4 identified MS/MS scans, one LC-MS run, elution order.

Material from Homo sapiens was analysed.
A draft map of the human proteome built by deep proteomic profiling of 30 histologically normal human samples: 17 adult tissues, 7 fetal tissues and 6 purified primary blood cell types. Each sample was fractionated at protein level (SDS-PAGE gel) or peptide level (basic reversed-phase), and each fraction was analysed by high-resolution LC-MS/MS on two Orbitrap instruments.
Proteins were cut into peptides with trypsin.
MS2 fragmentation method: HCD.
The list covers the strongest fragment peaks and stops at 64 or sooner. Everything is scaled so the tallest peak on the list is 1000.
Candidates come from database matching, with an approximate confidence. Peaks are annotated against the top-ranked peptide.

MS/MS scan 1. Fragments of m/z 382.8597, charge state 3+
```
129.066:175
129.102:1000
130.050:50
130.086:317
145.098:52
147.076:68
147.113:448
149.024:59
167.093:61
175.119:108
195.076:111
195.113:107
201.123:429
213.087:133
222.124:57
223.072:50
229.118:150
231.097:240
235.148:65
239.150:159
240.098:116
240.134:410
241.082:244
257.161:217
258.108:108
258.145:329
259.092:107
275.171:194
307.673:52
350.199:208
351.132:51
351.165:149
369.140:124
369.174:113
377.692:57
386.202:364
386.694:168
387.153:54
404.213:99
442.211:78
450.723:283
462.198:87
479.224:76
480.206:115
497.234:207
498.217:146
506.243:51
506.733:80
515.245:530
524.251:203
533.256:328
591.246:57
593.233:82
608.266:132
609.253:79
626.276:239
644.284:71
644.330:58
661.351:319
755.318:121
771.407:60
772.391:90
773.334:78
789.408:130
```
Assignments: y1-18 (129.102); y1-17 (130.086); y1 (147.113); a2 (201.123); b2 (229.118); int. EE-28 (231.097); int. EQ-18 (240.098); int. EE-18 (241.082); y2-18 (257.161); int. EQ (258.108); y2-17 (258.145); int. EE (259.092); y2 (275.171); int. EEQ-18 (369.140); y3-18 (386.202); y6-17^2+ (386.694); int. EEQ (387.153); y3 (404.213); y7-18^2+ (450.723); y4-18 (515.245); y8^2+ (524.251); y4 (533.256); y5-17 (644.330); y5 (661.351); y6 (789.408)
Sequence: VEEQKEEQK, firm
Bond coverage: 8 of 8 | Protein match: Cell division cycle and apoptosis regulator protein 1 (CCAR1, Q8IX12) | Neutral mass: 1145.557 Da

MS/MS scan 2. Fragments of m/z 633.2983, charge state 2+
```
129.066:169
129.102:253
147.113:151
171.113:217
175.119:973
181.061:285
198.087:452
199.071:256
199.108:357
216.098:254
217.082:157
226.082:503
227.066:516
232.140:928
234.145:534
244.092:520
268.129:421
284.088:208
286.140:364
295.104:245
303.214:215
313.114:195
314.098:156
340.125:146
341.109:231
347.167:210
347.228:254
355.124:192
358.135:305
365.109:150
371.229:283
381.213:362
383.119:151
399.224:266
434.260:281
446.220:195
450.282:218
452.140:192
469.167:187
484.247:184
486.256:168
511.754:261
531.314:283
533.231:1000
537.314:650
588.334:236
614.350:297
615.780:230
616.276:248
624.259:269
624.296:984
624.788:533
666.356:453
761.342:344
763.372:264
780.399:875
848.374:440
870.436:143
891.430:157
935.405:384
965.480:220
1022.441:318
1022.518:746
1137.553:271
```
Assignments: y1 (175.119); int. ES-18 (199.071); a2 (216.098); int. ES (217.082); b2-18 (226.082); b2-17 (227.066); b2 (244.092); b3-17 (284.088); y2 (303.214); b4-18 (340.125); b4-17 (341.109); b4 (358.135); y7-17^2+ (446.220); y3 (450.282); b5-17 (469.167); y9^2+ (511.754); y4 (537.314); parent-18^2+ (624.296); parent-17^2+ (624.788); y5 (666.356); y6-17 (763.372); y6 (780.399); y7-17 (891.430); y8 (965.480)
Sequence: QDGGQNESFKR, firm
Bond coverage: 9 of 10 | Protein match: Probable ATP-dependent RNA helicase DDX46 (DDX46, Q7L014) | Neutral mass: 1264.582 Da

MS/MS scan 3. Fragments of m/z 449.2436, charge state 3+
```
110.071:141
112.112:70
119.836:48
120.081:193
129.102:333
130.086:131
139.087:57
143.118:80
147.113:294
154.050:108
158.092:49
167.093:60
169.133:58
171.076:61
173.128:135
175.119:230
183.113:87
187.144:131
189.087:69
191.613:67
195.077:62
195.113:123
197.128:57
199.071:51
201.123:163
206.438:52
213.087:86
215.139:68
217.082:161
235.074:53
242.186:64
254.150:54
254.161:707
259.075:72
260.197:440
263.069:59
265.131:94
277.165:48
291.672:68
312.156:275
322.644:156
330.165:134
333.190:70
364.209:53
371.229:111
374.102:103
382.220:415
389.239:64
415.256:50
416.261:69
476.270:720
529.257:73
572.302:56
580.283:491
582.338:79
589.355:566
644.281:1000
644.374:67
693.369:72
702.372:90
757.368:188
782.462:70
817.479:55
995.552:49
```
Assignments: y1-18 (129.102); y1-17 (130.086); y1 (147.113); int. IS-28 (173.128); int. IS-18 (183.113); int. SE-28 (189.087); b3^2+ (191.613); int. SE-18 (199.071); int. IS (201.123); int. SE (217.082); int. M[+15.9949]D-28 (235.074); y2-18 (242.186); b2 (254.161); y2 (260.197); int. M[+15.9949]D (263.069); b4^2+ (265.131); int. ISE-18 (312.156); b5^2+ (322.644); int. ISE (330.165); b3-18 (364.209); y3-18 (371.229); b3 (382.220); y3 (389.239); y4 (476.270); b4 (529.257); b5-64 (580.283); y5 (589.355); b5 (644.281); b6-64 (693.369); b6 (757.368)
Sequence: RPQM[+15.9949]DLISELK, firm
Bond coverage: 9 of 10 | Protein match: Formin-like protein 1 (FMNL1, O95466) | Neutral mass: 1344.709 Da

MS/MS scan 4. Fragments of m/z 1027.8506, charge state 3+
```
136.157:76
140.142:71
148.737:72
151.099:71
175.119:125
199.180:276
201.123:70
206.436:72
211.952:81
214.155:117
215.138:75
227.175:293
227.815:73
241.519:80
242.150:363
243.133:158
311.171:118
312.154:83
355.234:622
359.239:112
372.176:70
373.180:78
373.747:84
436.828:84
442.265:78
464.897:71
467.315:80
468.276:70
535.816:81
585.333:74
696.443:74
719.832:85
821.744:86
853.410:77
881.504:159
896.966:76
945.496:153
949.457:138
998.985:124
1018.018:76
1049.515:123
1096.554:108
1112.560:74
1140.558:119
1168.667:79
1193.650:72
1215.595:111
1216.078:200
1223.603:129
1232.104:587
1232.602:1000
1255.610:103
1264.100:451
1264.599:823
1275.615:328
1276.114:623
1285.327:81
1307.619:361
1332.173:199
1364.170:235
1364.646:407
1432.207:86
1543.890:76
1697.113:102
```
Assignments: y1 (175.119); a2 (199.180); b2 (227.175); b3 (355.234); y3 (359.239); int. LQIS (442.265); y5 (585.333); y8-64 (881.504); y8 (945.496); y17^2+ (949.457); y18^2+ (998.985); y19^2+ (1049.515); y23^2+ (1215.595); y24-64^2+ (1232.104); y24-64^2+ iso1 (1232.602); y24-17^2+ (1255.610); y24^2+ (1264.100); y24^2+ iso1 (1264.599); y25-64^2+ (1275.615); y25-64^2+ iso1 (1276.114); y25^2+ (1307.619); y26^2+ (1364.170)
Sequence: LLQISPSSGTTVTSVVGFSC[+57.0215]DGM[+15.9949]RPEAIR, good
Bond coverage: 12 of 28 | Protein match: Mitogen-activated protein kinase kinase kinase kinase 4 (MAP4K4, O95819) | Neutral mass: 3080.530 Da